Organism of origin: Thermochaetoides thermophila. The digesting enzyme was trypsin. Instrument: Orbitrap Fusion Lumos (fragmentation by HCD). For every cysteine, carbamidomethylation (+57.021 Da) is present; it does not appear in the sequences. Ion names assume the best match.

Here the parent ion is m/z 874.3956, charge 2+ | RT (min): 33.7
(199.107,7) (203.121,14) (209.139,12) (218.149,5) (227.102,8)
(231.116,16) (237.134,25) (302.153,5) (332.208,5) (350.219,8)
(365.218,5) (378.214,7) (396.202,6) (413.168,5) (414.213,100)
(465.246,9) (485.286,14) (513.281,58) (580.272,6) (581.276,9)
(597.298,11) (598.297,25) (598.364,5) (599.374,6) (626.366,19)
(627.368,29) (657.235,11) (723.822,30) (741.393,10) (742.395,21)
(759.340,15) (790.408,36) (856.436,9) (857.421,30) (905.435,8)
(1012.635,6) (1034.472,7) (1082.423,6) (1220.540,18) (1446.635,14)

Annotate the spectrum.
- a2, 203.12
- y2, 218.15
- b2, 231.12
- b3, 302.15
- y3, 365.22
- internal-PEGE, 413.17
- internal-PEGEED, 657.24
- y13++, 723.82
- y14++, 759.34
- y7, 790.41
- y8, 905.44
- y9, 1034.47
- y11, 1220.54
- y13, 1446.64

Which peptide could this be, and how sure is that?
MVAPEGEEDPQEAFAK
How sure: 99%